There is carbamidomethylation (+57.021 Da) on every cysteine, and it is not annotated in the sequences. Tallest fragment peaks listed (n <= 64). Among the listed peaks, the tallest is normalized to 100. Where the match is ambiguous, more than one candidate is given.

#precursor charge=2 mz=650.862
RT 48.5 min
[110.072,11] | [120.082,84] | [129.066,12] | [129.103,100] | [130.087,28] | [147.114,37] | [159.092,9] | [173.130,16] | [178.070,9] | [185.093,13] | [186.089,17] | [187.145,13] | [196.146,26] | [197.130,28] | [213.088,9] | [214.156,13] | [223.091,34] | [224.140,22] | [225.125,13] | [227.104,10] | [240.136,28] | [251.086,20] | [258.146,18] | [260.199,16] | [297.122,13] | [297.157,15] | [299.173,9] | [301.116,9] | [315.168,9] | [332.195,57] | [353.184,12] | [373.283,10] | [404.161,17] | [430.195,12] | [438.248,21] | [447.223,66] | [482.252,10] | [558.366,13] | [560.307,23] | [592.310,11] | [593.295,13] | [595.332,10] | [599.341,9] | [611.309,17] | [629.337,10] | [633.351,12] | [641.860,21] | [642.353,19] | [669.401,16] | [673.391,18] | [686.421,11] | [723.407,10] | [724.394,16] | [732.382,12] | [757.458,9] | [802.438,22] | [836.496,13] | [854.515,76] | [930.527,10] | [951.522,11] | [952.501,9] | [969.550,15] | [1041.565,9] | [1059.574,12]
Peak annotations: 147.114 y1; 332.195 y3; 447.223 y4; 560.307 y5; 673.391 y6; 802.438 y7; 930.527 y8; 1059.574 y9; 129.103 y1-H2O; 130.087 y1-NH3; 258.146 y2-NH3; 315.168 y3-NH3; 430.195 y4-NH3; 1041.565 y9-H2O; 224.140 b2-H2O; 225.125 b2-NH3; 353.184 b3-H2O; 611.309 b5-NH3; 723.407 b6-H2O; 724.394 b6-NH3; 836.496 b7-H2O; 951.522 b8-H2O; 952.501 b8-NH3; 214.156 a2; 641.860 p-H2O++; 642.353 p-NH3++; 186.089 internal GQ; 301.116 internal N[+0.9840]GQ
Putative peptide: QLEKELLN[+0.9840]GQK - secure, 99%
Chemical formula: C56H97N15O20 | Monoisotopic mass: 1299.7034 Da | Bond coverage: 8 of 10 | Source protein: Glycerol-3-phosphate dehydrogenase [NAD(+)], cytoplasmic (GPD1, P21695) | Observed mass: 1299.709 Da

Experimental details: Material from Homo sapiens was analysed. The data were collected using HCD fragmentation.